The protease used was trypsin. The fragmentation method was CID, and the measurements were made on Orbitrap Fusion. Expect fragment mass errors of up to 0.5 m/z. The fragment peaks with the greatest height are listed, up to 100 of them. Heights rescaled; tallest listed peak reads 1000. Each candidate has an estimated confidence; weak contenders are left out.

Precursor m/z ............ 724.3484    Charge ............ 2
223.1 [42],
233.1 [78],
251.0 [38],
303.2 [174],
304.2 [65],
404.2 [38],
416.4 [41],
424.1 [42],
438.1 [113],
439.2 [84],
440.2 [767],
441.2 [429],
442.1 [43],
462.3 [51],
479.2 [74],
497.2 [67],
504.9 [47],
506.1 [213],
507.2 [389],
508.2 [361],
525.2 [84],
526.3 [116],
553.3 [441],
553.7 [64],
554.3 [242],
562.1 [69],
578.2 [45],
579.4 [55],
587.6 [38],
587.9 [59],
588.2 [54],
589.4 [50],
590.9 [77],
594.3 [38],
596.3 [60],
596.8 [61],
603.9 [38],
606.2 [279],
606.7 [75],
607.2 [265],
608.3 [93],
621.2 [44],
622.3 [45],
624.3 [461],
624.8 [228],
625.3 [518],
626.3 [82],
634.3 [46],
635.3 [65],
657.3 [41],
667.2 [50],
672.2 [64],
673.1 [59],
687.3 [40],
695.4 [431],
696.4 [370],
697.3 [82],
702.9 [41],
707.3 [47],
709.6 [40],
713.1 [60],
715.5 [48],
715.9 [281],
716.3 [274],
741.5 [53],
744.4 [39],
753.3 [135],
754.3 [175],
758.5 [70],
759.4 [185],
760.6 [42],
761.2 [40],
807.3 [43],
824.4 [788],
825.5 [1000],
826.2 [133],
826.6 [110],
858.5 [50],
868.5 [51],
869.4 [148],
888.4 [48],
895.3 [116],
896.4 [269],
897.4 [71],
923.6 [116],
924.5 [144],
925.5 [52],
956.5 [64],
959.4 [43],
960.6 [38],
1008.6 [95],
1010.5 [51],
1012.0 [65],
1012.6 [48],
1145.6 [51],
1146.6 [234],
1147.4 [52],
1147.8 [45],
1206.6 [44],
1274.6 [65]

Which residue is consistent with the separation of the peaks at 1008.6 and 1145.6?
The gap comes to 137.0. The residue that fits is histidine (H), residue mass 137.1.

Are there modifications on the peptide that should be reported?
Yes, record cyclisation to pyroglutamate on the N-terminus.

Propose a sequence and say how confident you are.
(-17.03)-QYYSVEAAIHQR, almost certain

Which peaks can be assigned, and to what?
303.2	y2
440.2	y3
553.3	y4
695.4	y6
824.4	y7
923.6	y8
1010.5	y9
506.1	y9++
438.1	b3
525.2	b4
753.3	b6
895.3	b8
1008.6	b9
1145.6	b10
507.2	b4-H2O
606.2	b5-H2O
497.2	a4
596.3	a5
624.3	b5 or y5